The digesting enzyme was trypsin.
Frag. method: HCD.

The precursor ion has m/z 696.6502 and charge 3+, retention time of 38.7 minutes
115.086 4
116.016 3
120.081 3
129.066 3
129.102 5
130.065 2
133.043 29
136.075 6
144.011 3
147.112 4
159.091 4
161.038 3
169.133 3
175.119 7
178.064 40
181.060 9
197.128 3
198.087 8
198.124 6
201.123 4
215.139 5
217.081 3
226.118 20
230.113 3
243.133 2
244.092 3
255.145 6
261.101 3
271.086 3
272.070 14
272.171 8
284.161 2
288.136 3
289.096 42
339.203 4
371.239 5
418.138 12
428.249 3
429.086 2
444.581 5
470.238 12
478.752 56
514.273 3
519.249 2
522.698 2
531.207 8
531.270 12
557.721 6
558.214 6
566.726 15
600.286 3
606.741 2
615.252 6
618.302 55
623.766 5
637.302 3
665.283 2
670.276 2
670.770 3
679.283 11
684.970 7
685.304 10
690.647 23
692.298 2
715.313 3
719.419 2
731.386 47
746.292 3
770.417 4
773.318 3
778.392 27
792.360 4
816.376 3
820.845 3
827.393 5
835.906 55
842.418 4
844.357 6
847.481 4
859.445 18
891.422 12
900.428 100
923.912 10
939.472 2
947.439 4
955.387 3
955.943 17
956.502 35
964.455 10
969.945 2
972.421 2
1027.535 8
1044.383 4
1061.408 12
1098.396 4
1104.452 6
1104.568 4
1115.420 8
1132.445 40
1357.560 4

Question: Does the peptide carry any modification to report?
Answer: Yes. The peptide carries the following: carbamidomethylation on C1, deamidation on N4 and carbamidomethylation on C14.

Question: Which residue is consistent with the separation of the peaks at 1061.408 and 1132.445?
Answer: The gap amounts to 71.037; the matching residue is alanine (A) at residue mass 71.037.

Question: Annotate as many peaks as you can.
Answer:
y1 175.119
y2 272.171
y3 371.239
y4 531.270
y5 618.302
y6 731.386
y7 859.445
y8 956.502
y8++ 478.752
y9 1027.535
y9++ 514.273
y13++ 778.392
y14++ 835.906
y15++ 900.428
y16++ 964.455
b2 289.096
b3 418.138
b6 746.292
b8 1061.408
b8++ 531.207
b9 1132.445
b9++ 566.726
b10++ 615.252
b11 1357.560
b11++ 679.283
y2-NH3 255.145
y5-H2O 600.286
y7-NH3 842.418
y8-NH3 939.472
y8-NH3++ 470.238
y14-NH3++ 827.393
y15-H2O++ 891.422
y16-NH3++ 955.943
b2-H2O 271.086
b2-NH3 272.070
b8-NH3 1044.383
b8-NH3++ 522.698
b9-NH3 1115.420
b9-H2O++ 557.721
b9-NH3++ 558.214
b10-NH3++ 606.741
b11-H2O++ 670.276
b11-NH3++ 670.770
a1 133.043
a2 261.101
a9 1104.452
precursor-H2O+++ 690.647
VP-CO internal 169.133
VP internal 197.128
PQ-CO internal 198.124
IS internal 201.123
PQ internal 226.118
PQI internal 339.203
immonium W 159.091

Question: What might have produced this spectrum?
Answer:
1. C[Carbamidomethyl]QEN[Deamidated]GRWEAPQISC[Carbamidomethyl]VPR, 0.99

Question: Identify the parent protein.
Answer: Brevican core protein (BCAN, Q96GW7), residues 858 to 874.

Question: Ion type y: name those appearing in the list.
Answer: y1, y2, y3, y4, y5, y6, y7, y8, y9, y13, y14, y15 and y16.